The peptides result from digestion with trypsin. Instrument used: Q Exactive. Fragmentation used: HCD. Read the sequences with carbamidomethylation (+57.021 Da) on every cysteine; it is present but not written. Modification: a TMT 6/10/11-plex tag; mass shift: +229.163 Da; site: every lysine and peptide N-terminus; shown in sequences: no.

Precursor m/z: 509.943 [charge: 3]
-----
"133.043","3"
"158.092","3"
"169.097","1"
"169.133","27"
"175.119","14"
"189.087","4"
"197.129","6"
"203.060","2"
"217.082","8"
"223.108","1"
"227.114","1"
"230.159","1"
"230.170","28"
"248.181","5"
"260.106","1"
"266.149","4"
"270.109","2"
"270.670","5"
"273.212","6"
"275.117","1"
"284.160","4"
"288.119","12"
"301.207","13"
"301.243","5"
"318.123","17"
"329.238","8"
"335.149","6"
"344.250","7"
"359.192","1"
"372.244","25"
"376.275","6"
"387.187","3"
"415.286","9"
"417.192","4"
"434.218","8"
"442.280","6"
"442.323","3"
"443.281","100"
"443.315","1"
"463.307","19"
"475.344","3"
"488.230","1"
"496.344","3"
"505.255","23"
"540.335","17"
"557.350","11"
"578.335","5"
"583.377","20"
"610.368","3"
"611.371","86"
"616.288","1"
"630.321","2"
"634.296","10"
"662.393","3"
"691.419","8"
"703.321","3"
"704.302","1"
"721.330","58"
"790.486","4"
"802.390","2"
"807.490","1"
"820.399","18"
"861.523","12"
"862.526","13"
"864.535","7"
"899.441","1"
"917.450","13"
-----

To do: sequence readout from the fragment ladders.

The neutral mass is 1526.807 Da for the 3+ precursor at m/z 509.943.

The y ions, taken from the C-terminus, build up from water plus a proton (19.018):
y1 175.119: +156.101 = R
y2 335.149: +160.030 = C(+57.02)
y3 434.218: +99.069 = V
y4 505.255: +71.037 = A
y5 634.296: +129.041 = E
y6 721.330: +87.034 = S
y7 820.399: +99.069 = V
y8 917.450: +97.051 = P
Last y -> MH+ (whole peptide): 610.36 = an unread stretch

Reading from the N-terminal end, the b series starts at a proton (1.007):
b1 301.207: +300.200 = A with the terminal +229.16
b2 372.244: +71.037 = A
b3 443.281: +71.037 = A
b4 540.335: +97.054 = P
b5 611.371: +71.036 = A
b7 807.490: +196.119 = a gap that may be P + V (this step gives no order)

The peptide assignment is AAAPAPVSEAVCR, for which the calculated mass is 1526.808 Da.

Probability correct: 99%
Ion assignments:
* 175.12 = y1
* 335.15 = y2
* 434.22 = y3
* 505.26 = y4
* 634.30 = y5
* 721.33 = y6
* 820.40 = y7
* 917.45 = y8
* 301.21 = b1
* 372.24 = b2
* 443.28 = b3
* 540.34 = b4
* 611.37 = b5
* 807.49 = b7
* 158.09 = y1-NH3
* 318.12 = y2-NH3
* 417.19 = y3-NH3
* 488.23 = y4-NH3
* 616.29 = y5-H2O
* 703.32 = y6-H2O
* 704.30 = y6-NH3
* 802.39 = y7-H2O
* 899.44 = y8-H2O
* 273.21 = a1
* 344.25 = a2
* 415.29 = a3
* 583.38 = a5
* 169.10 = internal-AP
* 169.13 = internal-PV-CO
* 189.09 = internal-SE-CO
* 197.13 = internal-PV
* 217.08 = internal-SE
* 260.11 = internal-VC
* 266.15 = internal-PAP
* 270.11 = internal-SEA-H2O
* 284.16 = internal-PVS
* 288.12 = internal-SEA
* 387.19 = internal-VSEA
* 133.04 = immonium C(cam)
* 230.17 = intact tag